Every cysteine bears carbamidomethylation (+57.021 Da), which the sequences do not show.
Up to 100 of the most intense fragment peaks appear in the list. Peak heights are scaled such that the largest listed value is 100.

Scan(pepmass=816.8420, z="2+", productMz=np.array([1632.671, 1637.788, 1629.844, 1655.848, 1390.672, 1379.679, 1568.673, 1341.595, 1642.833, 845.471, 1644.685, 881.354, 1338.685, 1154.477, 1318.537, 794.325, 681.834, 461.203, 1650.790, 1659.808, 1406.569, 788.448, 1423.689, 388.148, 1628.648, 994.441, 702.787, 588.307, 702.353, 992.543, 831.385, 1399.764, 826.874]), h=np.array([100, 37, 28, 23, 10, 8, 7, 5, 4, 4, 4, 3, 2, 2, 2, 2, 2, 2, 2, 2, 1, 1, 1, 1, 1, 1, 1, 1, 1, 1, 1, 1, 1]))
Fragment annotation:
y6: 794.325
y7 +S: 881.354
y8 +L: 994.441
y9 +C: 1154.477
y11^2 +SY: 702.787
b4-H2O: 461.203
precursor: 1632.671
Putative peptide: DLSYCLSGM[+15.9949]YDHR
How sure: very likely, 90%
PTMs: oxidation on M9
Elemental formula: C68H101N19O24S2
Calculated mass: 1631.6708 Da
Explained intensity: 42%
Cleavages seen: 5 of 12
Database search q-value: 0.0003
Organism: Mus musculus
Observed mass: 1631.669 Da
Order taken from the database: D1-L2, S3-Y4, G8-R13

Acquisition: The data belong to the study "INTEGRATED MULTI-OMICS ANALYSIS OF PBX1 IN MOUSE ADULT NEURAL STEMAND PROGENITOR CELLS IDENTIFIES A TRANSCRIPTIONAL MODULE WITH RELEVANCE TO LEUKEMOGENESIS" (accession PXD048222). The sample under study is from Mus musculus. The proteins had been digested by trypsin. Acquired on timsTOF Pro 2. Processing: isotope clusters collapsed and converted to charge 1; other peaks left as measured.